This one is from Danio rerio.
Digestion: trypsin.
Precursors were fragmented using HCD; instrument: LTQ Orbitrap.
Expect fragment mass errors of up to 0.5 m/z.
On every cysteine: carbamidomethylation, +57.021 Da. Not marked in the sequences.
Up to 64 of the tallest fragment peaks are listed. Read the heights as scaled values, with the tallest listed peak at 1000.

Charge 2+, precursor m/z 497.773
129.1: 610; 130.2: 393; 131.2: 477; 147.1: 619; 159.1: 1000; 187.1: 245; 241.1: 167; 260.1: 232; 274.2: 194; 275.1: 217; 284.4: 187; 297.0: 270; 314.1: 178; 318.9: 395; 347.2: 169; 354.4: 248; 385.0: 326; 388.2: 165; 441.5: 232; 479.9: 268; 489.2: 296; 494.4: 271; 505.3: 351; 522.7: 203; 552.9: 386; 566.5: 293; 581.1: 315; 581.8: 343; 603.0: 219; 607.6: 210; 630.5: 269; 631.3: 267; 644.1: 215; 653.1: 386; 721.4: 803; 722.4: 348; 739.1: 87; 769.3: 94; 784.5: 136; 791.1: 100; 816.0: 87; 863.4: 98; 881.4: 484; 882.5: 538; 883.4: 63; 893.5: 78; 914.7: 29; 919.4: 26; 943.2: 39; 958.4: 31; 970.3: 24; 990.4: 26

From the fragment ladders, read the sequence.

The precursor appears at m/z 497.773 with charge 2+; its neutral mass is 993.531 Da.

y fragments, read from the C-terminus, starting with one water and one proton (19.018):
y1 147.1: +128.1 = K/Q
y2 260.1: +113.0 = L/I
y3 347.2: +87.1 = S
y4 494.4: +147.2 = F
y5 607.6: +113.2 = L/I
y6 721.4: +113.8 = N
y7 881.4: +160.0 = C(+57.02)
Delta mass, final y ion to intact peptide (MH+): 113.1 = L/I

For the b series, read from the N-terminus and start from a proton (1.007):
b2 274.2: +273.2 = a gap, perhaps C(+57.02) + L/I, or S + W
b3 388.2: +114.0 = N

The match is the peptide LCNIFSLK. Its calculated mass is 993.532 Da. These steps cannot tell L from I or K from Q.

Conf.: 0.99
Explained peaks: 129.1 = y(1)-H2O, 147.1 = y(1), 260.1 = y(2), 274.2 = b(2), 347.2 = y(3), 388.2 = b(3), 441.5 = y(7)²⁺, 494.4 = y(4), 607.6 = y(5), 721.4 = y(6), 722.4 = y(6) isotope, 863.4 = y(7)-H2O, 881.4 = y(7)